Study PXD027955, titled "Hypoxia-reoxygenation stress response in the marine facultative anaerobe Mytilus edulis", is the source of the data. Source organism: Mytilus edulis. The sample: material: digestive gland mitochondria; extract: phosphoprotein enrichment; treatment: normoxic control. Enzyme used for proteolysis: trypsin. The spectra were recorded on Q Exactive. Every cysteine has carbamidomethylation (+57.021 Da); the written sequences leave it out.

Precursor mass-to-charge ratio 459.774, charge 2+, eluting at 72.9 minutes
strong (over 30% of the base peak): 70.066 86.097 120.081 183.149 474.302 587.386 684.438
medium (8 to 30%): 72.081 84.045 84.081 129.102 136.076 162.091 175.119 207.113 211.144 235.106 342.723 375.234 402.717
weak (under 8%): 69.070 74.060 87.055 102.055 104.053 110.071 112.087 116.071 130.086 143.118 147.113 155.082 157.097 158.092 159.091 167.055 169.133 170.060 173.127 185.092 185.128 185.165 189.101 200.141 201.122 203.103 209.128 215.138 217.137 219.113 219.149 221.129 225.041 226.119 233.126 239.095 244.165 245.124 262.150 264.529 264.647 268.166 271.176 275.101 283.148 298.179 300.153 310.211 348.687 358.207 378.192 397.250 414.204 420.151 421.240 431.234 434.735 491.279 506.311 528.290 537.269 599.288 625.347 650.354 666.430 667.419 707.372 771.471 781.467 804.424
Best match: FSPIVLSR
Estimated confidence: very strong
Elemental formula: C43H71N11O11; Protein: PCME (MEDL_7284, A0A8S3QC97); Position in protein: 448-455; Measured neutral mass: 917.533 Da
Annotation:
175.119: y1
262.150: y2
375.234: y3
474.302: y4
587.386: y5
684.438: y6
342.723: y6^2+
771.471: y7
235.106: b2
158.092: y1-17
245.124: y2-17
358.207: y3-17
666.430: y6-18
207.113: a2
157.097: int. SP-28
173.127: int. LS-28
183.149: int. PI-28
185.092: int. SP
201.122: int. LS
211.144: int. PI
310.211: int. PIV
70.066: immonium P
72.081: immonium V
86.097: immonium L/I
112.087: immonium R-17
120.081: immonium F